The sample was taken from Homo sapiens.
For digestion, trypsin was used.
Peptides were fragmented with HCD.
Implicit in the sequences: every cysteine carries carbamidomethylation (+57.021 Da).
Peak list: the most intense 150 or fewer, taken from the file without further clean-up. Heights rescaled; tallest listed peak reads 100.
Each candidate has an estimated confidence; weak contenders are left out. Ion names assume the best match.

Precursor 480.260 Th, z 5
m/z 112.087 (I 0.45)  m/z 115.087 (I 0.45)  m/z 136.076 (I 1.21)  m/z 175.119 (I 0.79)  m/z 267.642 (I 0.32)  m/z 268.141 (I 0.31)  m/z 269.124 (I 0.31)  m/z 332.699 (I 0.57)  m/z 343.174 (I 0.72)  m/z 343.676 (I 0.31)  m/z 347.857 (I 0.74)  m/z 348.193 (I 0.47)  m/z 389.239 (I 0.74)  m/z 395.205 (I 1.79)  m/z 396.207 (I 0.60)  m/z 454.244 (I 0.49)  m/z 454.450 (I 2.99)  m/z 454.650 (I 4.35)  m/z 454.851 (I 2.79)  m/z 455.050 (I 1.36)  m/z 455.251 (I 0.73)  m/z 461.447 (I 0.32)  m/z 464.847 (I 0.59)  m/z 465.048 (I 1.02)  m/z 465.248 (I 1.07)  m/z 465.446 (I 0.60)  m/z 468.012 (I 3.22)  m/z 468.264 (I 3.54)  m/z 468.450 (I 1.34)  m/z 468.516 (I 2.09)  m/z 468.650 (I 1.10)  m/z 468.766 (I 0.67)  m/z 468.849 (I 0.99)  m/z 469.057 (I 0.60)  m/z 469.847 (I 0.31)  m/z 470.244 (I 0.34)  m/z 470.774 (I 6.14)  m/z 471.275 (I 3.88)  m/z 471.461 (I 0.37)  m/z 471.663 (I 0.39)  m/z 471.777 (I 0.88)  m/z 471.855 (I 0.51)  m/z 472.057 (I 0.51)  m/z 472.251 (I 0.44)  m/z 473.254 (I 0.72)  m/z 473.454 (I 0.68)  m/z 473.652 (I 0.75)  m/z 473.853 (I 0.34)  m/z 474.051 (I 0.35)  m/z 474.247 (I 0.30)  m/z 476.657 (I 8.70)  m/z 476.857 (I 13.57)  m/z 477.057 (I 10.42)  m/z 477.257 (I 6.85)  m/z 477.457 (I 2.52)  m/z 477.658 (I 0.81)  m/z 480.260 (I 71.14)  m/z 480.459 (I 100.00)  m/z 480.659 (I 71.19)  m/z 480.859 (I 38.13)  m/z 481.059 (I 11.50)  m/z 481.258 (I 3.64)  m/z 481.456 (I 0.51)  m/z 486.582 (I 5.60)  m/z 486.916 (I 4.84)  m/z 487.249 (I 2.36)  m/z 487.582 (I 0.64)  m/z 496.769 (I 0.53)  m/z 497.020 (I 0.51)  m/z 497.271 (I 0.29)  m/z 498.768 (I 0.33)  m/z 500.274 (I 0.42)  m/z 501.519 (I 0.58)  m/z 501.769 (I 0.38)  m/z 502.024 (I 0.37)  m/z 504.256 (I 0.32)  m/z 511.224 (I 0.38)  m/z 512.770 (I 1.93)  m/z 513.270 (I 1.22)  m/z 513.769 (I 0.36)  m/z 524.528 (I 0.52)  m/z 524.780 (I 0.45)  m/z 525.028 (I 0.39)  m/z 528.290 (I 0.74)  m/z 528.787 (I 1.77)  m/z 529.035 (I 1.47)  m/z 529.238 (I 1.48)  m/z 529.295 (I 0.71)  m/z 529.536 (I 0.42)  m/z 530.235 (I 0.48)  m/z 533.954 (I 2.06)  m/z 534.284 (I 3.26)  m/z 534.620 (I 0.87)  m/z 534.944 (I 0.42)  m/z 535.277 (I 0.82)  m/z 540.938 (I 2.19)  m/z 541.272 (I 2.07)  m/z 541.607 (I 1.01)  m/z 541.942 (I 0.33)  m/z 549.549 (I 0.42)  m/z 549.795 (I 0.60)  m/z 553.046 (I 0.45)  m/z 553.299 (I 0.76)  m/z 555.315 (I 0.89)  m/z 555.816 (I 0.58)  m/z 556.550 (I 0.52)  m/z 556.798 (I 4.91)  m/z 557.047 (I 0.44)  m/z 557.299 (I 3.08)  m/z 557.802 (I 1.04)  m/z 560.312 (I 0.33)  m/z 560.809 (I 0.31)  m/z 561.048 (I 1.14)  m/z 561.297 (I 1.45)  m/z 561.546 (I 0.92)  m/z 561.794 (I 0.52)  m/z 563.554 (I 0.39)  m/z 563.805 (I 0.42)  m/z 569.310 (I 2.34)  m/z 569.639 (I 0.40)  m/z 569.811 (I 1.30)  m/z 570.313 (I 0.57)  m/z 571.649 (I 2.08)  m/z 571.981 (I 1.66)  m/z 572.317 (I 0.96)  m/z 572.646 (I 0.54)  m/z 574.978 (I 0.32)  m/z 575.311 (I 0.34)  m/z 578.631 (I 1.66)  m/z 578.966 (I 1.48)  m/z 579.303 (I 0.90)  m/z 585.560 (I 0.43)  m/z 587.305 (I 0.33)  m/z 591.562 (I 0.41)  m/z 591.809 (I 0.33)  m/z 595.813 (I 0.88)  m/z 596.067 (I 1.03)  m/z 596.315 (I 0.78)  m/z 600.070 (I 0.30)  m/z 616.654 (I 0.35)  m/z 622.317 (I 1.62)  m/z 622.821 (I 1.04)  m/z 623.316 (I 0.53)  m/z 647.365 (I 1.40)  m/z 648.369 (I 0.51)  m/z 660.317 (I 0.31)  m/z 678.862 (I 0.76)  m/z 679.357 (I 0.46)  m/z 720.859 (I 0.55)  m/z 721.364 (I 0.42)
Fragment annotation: 175.119 y1 +R | 395.205 y3 +GY | 332.699 y5^2 +LR | 389.239 y6^2 +L | 470.774 y7^2 +Y | 528.290 y8^2 +D | 556.798 y9^2 +G | 622.317 y10^2 +M | 678.862 y11^2 +L | 533.954 y13^3 +SR | 571.649 y14^3 +I | 454.450 y18^5 | 529.238 b4 | 343.174 b5^2 +R | 347.857 b8^3 +ISR | 486.582 b12^3 | 540.938 b13^3 +Y | 578.631 b14^3 +L | 534.284 y4-NH3 | 267.642 y4-NH3^2 | 647.365 y5-NH3 | 268.141 b2-H2O | 269.124 b2-NH3 | 511.224 b4-H2O | 512.770 b8-NH3^2 | 569.310 b9-NH3^2 | 720.859 b12-NH3^2 | 476.657 p-H2O^5 | 476.857 p-NH3^5 | 480.260 p^5 | 600.070 p^4 | 472.251 internal DRIS | 112.087 imm(R-NH3) | 136.076 imm(Y) | 343.676 b5^2 M+1 | 348.193 b8^3 M+1 | 396.207 y3 M+1 | 454.650 y18^5 M+1 | 454.851 y18^5 M+2 | 455.050 y18^5 M+3 | 471.275 y7^2 M+1 | 471.777 y7^2 M+2 | 477.057 p-NH3^5 M+1 | 477.257 p-NH3^5 M+2 | 477.457 p-NH3^5 M+3 | 480.459 p^5 M+1 | 480.659 p^5 M+2 | 480.859 p^5 M+3 | 486.916 b12^3 M+1 | 487.249 b12^3 M+2 | 487.582 b12^3 M+3 | 513.270 b8-NH3^2 M+1 | 513.769 b8-NH3^2 M+2 | 541.272 b13^3 M+1 | 541.607 b13^3 M+2 | 541.942 b13^3 M+3 | 557.299 y9^2 M+1 | 557.802 y9^2 M+2 | 569.811 b9-NH3^2 M+1 | 570.313 b9-NH3^2 M+2 | 571.981 y14^3 M+1 | 572.317 y14^3 M+2 | 578.966 b14^3 M+1 | 579.303 b14^3 M+2 | 622.821 y10^2 M+1 | 623.316 y10^2 M+2 | 648.369 y5-NH3 M+1 | 721.364 b12-NH3^2 M+1
Putative peptide: ERQDRISRLMGDYLLRGYR
Est. probability: 99%
Intensity explained: 86% | Bonds covered: 13 of 18 | Precursor neutral mass: 2396.264 Da | Order not shown by the fragments: R2-D4, S7-R8, L15-R16, G17-Y18